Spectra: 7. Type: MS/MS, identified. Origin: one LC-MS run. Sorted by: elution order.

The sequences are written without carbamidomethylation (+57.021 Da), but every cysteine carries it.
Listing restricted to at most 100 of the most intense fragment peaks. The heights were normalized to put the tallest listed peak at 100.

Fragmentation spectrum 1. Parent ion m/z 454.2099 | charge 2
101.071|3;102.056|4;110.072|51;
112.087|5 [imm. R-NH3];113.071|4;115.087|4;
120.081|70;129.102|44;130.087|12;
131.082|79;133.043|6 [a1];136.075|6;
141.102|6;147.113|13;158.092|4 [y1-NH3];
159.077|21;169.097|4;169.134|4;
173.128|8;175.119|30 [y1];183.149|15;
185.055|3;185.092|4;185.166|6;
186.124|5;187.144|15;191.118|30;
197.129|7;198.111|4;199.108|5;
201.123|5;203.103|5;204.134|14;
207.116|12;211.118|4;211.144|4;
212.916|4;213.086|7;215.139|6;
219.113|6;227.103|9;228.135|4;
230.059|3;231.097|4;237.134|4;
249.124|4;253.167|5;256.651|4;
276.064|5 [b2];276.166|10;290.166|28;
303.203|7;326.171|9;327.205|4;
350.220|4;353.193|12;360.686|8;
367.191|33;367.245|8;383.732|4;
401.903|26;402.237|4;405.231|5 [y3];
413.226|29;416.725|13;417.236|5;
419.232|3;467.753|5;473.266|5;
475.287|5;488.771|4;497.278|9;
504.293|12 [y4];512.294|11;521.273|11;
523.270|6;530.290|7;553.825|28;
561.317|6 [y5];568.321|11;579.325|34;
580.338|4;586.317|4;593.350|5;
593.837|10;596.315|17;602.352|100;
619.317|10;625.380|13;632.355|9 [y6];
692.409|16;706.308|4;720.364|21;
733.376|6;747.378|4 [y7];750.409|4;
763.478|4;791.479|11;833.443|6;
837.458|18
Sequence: CDAGVVMR
Match probability: 90%
Other contenders: n/a
Modifications: only the fixed ones
Measured neutral mass: 906.405 Da
Order not fixed by the main ion series: V6-M7

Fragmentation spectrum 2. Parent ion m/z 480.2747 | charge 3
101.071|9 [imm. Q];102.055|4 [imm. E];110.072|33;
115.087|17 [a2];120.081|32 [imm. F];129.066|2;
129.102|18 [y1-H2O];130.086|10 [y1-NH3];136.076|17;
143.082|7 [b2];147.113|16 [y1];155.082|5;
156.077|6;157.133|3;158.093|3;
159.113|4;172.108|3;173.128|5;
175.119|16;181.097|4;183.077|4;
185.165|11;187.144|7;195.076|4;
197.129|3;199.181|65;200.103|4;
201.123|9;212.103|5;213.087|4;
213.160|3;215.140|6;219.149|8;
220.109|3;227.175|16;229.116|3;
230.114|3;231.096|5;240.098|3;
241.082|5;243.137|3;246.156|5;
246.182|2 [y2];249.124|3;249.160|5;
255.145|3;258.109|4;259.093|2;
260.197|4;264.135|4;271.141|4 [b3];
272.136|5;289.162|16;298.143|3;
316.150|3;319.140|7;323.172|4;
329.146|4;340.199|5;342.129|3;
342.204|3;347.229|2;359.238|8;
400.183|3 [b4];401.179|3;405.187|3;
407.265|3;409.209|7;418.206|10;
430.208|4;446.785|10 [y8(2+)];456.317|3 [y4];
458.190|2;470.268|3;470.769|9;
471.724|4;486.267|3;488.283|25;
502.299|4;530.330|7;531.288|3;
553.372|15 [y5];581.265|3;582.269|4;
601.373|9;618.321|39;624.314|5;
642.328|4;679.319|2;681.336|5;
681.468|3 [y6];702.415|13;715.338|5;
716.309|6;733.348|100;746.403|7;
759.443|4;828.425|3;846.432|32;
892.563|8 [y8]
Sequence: AAQEFPNKPPLVK
Match probability: 99%
Other contenders: n/a
Modifications: none
Measured neutral mass: 1437.802 Da
Order not fixed by the main ion series: P6-N7, P10-L11

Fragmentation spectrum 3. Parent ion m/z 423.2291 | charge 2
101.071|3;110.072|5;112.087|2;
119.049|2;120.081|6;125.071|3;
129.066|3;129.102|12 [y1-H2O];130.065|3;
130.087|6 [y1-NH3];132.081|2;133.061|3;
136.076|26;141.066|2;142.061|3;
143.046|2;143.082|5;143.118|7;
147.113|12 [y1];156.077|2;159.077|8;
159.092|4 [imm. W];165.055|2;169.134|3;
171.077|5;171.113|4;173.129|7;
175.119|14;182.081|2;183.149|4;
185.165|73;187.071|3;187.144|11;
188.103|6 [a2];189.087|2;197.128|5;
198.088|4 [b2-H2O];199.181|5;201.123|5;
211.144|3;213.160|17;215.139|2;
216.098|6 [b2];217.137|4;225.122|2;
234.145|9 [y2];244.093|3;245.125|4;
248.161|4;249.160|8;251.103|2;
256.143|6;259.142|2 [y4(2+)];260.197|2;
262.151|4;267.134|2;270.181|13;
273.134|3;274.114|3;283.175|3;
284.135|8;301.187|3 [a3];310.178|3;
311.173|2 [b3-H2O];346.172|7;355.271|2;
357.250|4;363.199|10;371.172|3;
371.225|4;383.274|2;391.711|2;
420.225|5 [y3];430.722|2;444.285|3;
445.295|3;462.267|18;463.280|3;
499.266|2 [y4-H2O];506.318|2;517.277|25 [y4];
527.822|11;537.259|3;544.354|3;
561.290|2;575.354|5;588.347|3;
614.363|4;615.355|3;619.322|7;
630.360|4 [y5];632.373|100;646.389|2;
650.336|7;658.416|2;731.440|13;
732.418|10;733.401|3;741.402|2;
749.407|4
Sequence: NTLPWSK
Match probability: 90%
Other contenders: n/a
Modifications: none
Measured neutral mass: 844.444 Da
Order not fixed by the main ion series: N1-T2

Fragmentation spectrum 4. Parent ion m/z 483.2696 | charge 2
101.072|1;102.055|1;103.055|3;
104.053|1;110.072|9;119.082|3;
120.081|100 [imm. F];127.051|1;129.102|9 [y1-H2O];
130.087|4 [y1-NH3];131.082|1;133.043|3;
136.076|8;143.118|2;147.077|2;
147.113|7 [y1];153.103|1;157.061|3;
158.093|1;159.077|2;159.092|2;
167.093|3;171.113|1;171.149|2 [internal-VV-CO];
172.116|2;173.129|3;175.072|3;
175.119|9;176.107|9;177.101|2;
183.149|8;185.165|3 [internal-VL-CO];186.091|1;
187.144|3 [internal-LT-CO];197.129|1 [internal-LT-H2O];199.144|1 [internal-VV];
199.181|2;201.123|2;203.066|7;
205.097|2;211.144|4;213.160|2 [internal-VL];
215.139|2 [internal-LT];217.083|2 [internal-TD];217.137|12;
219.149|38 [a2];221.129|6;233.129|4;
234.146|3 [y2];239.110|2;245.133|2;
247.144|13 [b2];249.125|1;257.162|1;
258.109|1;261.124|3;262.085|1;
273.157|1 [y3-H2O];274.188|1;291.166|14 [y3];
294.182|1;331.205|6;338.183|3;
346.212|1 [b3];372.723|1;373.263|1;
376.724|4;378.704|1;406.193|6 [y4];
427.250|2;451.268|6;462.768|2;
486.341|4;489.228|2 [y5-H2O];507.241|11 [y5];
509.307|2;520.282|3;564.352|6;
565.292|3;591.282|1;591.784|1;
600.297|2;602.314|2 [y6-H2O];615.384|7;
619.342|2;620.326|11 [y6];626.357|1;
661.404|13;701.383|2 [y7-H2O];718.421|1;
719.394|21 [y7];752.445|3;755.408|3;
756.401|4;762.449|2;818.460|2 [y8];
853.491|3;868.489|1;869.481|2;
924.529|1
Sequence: FVVLTDGSK
Match probability: 99%
Other contenders: n/a
Modifications: none
Measured neutral mass: 964.525 Da
Order not fixed by the main ion series: none

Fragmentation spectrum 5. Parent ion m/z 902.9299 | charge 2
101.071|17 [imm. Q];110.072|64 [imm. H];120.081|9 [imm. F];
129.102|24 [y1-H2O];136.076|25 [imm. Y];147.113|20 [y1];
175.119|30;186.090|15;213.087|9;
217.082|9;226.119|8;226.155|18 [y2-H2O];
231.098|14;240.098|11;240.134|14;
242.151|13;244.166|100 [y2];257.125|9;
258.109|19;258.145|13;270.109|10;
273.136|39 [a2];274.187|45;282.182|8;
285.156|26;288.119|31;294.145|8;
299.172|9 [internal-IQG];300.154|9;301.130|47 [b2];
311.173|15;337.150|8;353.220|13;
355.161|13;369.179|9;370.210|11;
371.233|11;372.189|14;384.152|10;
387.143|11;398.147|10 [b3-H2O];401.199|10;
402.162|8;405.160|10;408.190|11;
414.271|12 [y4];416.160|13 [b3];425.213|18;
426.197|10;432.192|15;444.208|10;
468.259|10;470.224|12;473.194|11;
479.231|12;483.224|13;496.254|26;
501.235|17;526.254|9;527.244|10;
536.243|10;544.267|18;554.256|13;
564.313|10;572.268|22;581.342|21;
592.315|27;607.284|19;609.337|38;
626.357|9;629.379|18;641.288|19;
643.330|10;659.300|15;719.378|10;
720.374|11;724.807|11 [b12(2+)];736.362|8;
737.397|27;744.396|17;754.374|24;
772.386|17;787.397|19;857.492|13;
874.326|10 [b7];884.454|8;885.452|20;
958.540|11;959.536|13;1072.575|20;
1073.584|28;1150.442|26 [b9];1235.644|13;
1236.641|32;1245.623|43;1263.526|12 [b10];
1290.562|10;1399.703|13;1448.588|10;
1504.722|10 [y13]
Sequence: HYDTENNFEIQGLPK
Match probability: 99%
Other contenders: n/a
Modifications: none
Measured neutral mass: 1803.845 Da
Order not fixed by the main ion series: H1-Y2, T4-N7, F8-E9

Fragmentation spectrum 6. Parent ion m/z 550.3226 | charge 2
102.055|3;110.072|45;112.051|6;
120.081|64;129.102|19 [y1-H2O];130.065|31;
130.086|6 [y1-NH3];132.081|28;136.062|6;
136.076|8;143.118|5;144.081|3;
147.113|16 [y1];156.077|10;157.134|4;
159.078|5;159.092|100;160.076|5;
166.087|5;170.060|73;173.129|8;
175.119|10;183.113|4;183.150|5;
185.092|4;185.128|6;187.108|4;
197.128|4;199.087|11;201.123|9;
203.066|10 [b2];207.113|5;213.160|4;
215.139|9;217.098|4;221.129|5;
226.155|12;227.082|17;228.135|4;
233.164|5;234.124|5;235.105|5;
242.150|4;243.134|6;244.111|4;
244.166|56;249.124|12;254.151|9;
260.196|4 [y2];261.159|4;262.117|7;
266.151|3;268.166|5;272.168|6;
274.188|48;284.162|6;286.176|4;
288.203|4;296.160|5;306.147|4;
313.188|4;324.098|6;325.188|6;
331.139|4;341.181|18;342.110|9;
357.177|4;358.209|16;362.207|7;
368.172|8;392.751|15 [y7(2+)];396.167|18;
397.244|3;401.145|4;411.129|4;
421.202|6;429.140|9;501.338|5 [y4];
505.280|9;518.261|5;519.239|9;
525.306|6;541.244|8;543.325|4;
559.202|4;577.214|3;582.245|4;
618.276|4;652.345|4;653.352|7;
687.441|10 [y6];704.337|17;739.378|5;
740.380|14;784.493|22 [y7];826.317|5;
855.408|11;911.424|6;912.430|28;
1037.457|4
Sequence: SDIPSVIQIK
Match probability: 90%
Other contenders: n/a
Modifications: none
Measured neutral mass: 1098.631 Da
Order not fixed by the main ion series: S1-D2, S5-V6, I7-Q8

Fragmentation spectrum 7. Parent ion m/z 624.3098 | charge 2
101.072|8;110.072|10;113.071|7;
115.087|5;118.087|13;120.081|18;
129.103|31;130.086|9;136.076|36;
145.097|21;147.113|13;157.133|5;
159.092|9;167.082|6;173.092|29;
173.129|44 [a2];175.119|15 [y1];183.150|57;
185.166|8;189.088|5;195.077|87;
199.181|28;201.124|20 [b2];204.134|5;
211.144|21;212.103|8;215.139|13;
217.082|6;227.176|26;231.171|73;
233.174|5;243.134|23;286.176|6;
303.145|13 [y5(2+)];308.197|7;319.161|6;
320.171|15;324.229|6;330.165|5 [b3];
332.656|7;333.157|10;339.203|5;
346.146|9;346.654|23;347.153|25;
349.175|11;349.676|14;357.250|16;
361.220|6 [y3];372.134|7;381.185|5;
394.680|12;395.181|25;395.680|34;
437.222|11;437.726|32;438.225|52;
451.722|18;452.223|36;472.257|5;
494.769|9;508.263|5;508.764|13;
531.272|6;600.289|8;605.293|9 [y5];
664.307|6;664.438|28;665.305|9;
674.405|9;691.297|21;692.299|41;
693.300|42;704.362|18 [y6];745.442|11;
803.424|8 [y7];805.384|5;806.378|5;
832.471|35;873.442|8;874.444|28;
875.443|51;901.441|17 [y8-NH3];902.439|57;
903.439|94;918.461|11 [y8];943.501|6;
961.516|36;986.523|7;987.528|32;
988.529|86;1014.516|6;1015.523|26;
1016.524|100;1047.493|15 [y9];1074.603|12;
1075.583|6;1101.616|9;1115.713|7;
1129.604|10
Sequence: SIEDVVEDVSR
Match probability: 90%
Other contenders: n/a
Modifications: none
Measured neutral mass: 1246.605 Da
Order not fixed by the main ion series: S1-I2, E7-D8, V9-S10

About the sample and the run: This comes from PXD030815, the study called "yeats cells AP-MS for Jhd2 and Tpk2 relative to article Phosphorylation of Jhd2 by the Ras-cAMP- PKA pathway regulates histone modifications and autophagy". The sample was sourced from Saccharomyces cerevisiae. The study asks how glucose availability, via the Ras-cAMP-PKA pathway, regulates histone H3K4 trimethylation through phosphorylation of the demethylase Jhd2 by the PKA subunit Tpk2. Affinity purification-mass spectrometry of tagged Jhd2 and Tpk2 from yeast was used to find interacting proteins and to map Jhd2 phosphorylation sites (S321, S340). Sample details: material: affinity-purified protein complexes from cell lysate; medium: YPD rich medium; time: grown to OD600 1.0; extract: anti-FLAG or IgG bead affinity purification, on-bead trypsin digest. Enzymatic digestion was performed using trypsin. MS2 spectra: HCD, acquired on Q Exactive HF.